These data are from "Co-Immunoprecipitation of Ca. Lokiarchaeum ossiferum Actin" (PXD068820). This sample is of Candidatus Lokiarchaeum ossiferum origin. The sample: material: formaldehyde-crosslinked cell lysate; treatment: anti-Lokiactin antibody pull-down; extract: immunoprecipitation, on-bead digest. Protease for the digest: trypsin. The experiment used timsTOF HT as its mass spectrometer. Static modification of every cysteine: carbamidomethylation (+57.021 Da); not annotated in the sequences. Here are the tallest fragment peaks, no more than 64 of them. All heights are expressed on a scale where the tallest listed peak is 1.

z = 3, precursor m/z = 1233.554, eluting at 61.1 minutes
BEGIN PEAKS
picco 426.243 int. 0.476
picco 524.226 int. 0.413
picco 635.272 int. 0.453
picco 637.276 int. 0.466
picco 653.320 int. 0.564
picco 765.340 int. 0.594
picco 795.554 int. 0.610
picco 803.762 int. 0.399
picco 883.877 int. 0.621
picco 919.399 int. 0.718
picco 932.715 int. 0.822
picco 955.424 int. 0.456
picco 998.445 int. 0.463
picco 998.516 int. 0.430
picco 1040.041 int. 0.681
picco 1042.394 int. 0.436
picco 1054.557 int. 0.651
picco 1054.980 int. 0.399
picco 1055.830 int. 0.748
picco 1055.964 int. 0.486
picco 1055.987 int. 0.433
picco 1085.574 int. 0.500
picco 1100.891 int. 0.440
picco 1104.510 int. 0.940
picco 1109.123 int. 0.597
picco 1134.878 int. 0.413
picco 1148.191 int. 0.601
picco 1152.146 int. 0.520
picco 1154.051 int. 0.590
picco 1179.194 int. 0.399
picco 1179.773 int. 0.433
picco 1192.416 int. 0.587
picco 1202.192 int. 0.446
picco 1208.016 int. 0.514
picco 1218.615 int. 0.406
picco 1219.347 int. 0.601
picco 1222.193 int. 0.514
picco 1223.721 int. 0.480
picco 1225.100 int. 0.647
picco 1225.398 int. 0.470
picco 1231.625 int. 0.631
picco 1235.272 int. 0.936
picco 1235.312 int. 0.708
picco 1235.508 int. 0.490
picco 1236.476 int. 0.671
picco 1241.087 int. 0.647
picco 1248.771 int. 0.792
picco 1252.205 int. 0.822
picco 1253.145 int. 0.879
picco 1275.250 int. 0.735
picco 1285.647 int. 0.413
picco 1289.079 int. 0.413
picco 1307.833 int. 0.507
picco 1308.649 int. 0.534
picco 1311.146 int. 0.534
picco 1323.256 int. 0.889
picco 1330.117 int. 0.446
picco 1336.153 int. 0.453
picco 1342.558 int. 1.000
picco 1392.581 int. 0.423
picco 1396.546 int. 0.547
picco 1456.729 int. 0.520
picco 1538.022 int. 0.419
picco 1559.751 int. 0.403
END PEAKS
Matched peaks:
m/z 637.276: y(5)
m/z 765.340: y(6) +Q
m/z 1392.581: y(10)
m/z 1241.087: y(22) 2+
m/z 883.877: b(16) 2+
m/z 919.399: b(17) 2+ +A
m/z 998.445: b(19) 2+ +AS
m/z 1054.980: b(20) 2+ +I
m/z 1104.510: b(21) 2+ +V
m/z 1154.051: b(22) 2+ +V
First choice: MYFLTAHHCGMGTASTAASIVVYWN[Deamidated]YQNSTCR [very low, 35%] or MYFLTAHHCGMGTASTAASIVVYWNYQNSTCR with an M+1 precursor [very low, 30%] or MYFLTAHHCGMGTASTAASIVVYWNYQ[Deamidated]NSTCR [very low, 5%]
Neutral mass: 3697.640 Da